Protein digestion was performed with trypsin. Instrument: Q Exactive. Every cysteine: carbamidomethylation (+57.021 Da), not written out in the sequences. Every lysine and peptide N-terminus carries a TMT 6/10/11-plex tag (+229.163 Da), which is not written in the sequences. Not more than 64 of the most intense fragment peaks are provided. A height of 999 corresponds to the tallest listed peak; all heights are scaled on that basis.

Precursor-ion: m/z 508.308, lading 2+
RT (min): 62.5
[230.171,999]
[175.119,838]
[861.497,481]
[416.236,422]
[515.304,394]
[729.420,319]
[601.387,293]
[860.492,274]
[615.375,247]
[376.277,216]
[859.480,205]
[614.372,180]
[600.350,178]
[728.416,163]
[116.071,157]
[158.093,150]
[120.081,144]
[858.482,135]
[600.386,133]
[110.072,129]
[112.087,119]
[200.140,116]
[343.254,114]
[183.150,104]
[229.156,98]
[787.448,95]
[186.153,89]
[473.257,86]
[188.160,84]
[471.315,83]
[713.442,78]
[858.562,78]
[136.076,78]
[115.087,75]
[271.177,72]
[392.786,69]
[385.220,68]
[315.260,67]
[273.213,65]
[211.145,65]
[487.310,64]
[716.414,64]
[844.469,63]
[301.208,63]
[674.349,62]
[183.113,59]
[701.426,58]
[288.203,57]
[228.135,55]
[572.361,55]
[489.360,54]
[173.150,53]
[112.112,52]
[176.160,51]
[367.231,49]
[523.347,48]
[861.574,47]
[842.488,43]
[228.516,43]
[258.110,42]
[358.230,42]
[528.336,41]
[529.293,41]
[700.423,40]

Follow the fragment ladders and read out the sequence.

The precursor, m/z 508.308 with charge state 2+, has neutral mass 1014.601 Da.

y ladder from the C-terminus, baseline water + proton = 19.018:
y1 175.119: +156.101 = R
y2 288.203: +113.084 = L/I
y? 600.386: +312.183 = tentatively R + R
What remains between the final y ion and the whole peptide (MH+)? 415.22 = a gap consistent with W, or A + D, or E + G, after taking off the terminal +229.16

b ladder, read from the N-terminal end, beginning with a proton (1.007):
b1 301.208: +300.201 = A with the terminal +229.16
b2 416.236: +115.028 = D
b3 515.304: +99.068 = V
b4 614.372: +99.068 = V
b5 728.416: +114.044 = N
Whole peptide (MH+, less water) minus the last b ion: 269.18 = a gap consistent with L/I + R

Peptide matched to the spectrum: ADVVNIR, computed mass 1014.602 Da. The mass differences alone cannot distinguish L from I.

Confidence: 0.99
Peak annotations: 112.087 (imm R-NH3); 158.093 (y1-NH3); 175.119 (y1); 230.171 (cleaved tag); 271.177 (y2-NH3); 273.213 (a1); 288.203 (y2); 301.208 (b1); 385.220 (y3-NH3); 416.236 (b2); 487.310 (a3); 515.304 (b3); 600.386 (y5); 614.372 (b4); 700.423 (a5); 728.416 (b5)